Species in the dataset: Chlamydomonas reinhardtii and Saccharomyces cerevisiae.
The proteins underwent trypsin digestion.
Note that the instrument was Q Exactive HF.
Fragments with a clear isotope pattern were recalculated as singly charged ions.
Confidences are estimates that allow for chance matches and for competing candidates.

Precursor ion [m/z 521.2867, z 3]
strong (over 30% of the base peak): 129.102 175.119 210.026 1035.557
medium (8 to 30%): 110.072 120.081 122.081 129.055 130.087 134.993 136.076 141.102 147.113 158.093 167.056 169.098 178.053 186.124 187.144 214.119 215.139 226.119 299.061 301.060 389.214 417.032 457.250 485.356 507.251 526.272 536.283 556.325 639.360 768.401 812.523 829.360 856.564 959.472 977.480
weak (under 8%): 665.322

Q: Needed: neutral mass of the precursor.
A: 1560.838 Da, the result of (m/z minus 1.00728) times 3.

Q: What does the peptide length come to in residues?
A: The peptide has 15 residues.

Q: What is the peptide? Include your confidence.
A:
1) VNKNAPAVELHGNAK: 99%

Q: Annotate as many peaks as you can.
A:
147.113,y1
389.214,y4
526.272,y5
639.360,y6
768.401,y7
1035.557,y10
214.119,b2
129.102,y1-H2O
130.087,y1-NH3
186.124,a2
110.072,H immonium

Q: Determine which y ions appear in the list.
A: y1, y4, y5, y6, y7 and y10.